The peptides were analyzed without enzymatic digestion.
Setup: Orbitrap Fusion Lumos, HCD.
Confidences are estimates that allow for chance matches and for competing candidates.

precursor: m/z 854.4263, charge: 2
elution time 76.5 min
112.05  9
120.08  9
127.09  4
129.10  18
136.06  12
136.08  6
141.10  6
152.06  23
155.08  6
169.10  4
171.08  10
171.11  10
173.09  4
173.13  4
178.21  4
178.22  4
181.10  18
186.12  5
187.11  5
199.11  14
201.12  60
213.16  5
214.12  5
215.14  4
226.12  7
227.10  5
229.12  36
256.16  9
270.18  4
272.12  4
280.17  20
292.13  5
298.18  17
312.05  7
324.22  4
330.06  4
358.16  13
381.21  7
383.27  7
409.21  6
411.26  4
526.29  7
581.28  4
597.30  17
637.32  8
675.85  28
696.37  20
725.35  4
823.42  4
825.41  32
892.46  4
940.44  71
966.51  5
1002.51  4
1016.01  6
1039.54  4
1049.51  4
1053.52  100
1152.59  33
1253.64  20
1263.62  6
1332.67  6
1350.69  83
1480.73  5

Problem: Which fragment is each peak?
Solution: 597.30 is y5, 696.37 is y6, 825.41 is y7, 940.44 is y8, 1053.52 is y9, 1152.59 is y10, 1253.64 is y11, 1350.69 is y12, 675.85 is y12²⁺, 229.12 is b2, 358.16 is b3, 1332.67 is y12-H2O, 637.32 is b6-H2O, 201.12 is a2, 171.11 is internal-PT-CO, 181.10 is internal-PT-H2O, 199.11 is internal-PT, 213.16 is internal-VI, 227.10 is internal-EP, 280.17 is internal-PTV-H2O, 298.18 is internal-PTV, 411.26 is internal-PTVI, 526.29 is internal-PTVID, 136.08 is imm. Y

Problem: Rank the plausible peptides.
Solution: DLEPTVIDEVRTGTY (prob. 0.99)